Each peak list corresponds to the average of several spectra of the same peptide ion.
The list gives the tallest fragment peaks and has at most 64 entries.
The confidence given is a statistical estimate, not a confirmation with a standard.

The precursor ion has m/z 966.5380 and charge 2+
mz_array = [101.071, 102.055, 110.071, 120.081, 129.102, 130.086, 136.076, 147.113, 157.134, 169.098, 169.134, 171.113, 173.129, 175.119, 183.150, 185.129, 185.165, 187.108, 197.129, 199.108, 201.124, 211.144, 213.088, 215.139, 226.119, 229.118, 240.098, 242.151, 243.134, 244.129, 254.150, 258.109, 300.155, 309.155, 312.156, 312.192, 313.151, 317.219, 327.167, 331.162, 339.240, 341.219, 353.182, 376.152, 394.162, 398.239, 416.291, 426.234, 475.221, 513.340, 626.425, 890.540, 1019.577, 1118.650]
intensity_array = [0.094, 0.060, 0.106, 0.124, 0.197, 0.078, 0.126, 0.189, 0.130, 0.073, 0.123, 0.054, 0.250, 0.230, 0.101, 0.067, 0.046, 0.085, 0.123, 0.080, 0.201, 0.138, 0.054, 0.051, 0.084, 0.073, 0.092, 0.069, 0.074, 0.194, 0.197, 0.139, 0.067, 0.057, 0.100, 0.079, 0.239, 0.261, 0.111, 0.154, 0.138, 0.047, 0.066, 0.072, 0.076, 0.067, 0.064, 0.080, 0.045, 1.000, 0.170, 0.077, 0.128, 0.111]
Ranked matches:
1) SGVSLEQLVETYLPVGLK	firm, 99%
Elemental formula: C88H146N20O28; Stretches of unproven order: S1-V3, L5-L8, T11-Y12, G16-L17
Ions assigned: y5+ 513.340; y3+ 317.219; SL-CO internal 173.129; b4-H2O+ 313.151; SL internal 201.124; PVG internal 254.150; y1-H2O+ 129.102; b3+ 244.129; y1+ 147.113; y6+ 626.425; b4+ 331.162; EQ internal 258.109; LP internal 211.144; y9+ 1019.577; imm. Y 136.076; PV-CO internal 169.134; PV internal 197.129; y10+ 1118.650; LP-CO internal 183.150; imm. Q 101.071; EQ-H2O internal 240.098; VS internal 187.108; b3-H2O+ 226.119; b5-H2O+ 426.234; y1-NH3+ 130.086; y8+ 890.540; ETY internal 394.162; LE internal 243.134; VE internal 229.118; VS-H2O internal 169.098; ETY-H2O internal 376.152; QL internal 242.151; y4+ 416.291; imm. E 102.055; GL internal 171.113; LE-CO internal 215.139; QLV internal 341.219

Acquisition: Organism(s): Escherichia coli. The technique used to fragment the peptides was HCD.